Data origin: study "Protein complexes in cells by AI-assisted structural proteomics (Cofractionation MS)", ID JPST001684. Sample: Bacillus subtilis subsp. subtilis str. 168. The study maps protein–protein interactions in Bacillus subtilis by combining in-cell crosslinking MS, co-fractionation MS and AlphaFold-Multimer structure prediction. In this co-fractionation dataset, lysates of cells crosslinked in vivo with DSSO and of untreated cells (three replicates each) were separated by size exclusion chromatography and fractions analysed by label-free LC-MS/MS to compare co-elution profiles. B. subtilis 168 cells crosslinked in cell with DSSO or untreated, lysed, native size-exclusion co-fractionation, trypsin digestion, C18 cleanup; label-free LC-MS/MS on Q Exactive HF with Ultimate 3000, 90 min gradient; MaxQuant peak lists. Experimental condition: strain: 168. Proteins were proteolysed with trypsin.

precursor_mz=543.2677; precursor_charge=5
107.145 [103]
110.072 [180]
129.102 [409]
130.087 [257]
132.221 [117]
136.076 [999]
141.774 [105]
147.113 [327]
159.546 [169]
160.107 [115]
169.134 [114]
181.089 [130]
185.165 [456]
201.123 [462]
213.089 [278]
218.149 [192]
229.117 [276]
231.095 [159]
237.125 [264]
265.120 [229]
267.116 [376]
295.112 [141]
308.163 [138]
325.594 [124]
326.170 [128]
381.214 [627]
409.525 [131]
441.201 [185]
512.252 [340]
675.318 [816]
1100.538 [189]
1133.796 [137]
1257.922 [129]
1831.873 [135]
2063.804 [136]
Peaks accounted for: [(147.11, "y1 +K"), (218.15, "y2 +A"), (381.21, "y3 +Y"), (512.25, "y4 +M"), (675.32, "y5 +Y"), (231.10, "b2 +ET"), (129.10, "y1-H2O"), (130.09, "y1-NH3"), (201.12, "y2-NH3"), (213.09, "b2-H2O"), (326.17, "b3-H2O"), (441.20, "b4-H2O"), (229.12, "internal ID"), (267.12, "internal YM-CO"), (295.11, "internal YM"), (110.07, "imm(H)"), (136.08, "imm(Y)")]
Leading candidate: ETIDIPVHLHTHDTSGNGIYMYAK (90%)
Calculated monoisotopic mass: 2711.3014 Da | Share of listed intensity explained: 68% | Backbone bonds with an ion: 6 of 23 | From protein: Pyruvate carboxylase (pyc, Q9KWU4) | Taxon: Bacillus subtilis | Stretches of unproven order: E1-T2, I3-I19